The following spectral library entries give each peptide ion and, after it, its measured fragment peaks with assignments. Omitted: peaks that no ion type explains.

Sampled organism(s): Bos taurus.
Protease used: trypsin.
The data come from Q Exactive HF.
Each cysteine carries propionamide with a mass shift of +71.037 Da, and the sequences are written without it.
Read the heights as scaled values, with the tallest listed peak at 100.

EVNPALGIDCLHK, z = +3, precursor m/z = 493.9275
102.055 24 a1
110.071 26 imm H
129.102 100 y1-H2O
130.086 14 y1-NH3
147.113 38 y1
201.124 53 a2
211.108 16 b2-H2O
229.118 17 b2
283.140 18 int NPA
284.172 12 y2
325.150 18 b3-H2O
428.723 10 y7++
485.266 18 y8++
520.782 14 y9++
569.308 29 y10++
571.305 9 y4
686.324 19 y5
856.434 36 y7
969.513 18 y8
Probability: 99%

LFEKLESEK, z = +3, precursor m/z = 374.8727
84.045 6 imm E-H2O
84.081 12 imm K-NH3
86.097 100 imm L/I
102.055 5 imm E
120.081 96 imm F
129.102 26 y1-H2O
130.086 10 y1-NH3
147.113 18 y1
215.139 12 int LE-CO
233.165 64 a2
243.135 19 int LE
261.159 17 b2
363.189 3 y3
367.214 3 y6++
422.723 6 y7-H2O++
492.232 3 y4
505.262 8 y8++
605.310 6 y5
733.409 7 y6
Probability: 99%

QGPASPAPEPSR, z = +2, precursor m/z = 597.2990
84.045 10 imm E-H2O
141.102 11 int PA-CO
158.092 11 a2
168.077 15 b2-H2O
169.098 15 int PA
175.119 15 y1
266.115 21 b3-NH3
359.202 15 y3
377.194 11 y7++
424.180 11 b5-NH3
585.301 30 y5
588.292 59 prec-H2O++
753.389 100 y7
840.423 29 y8
911.456 12 y9
1008.500 14 y10
Probability: 99%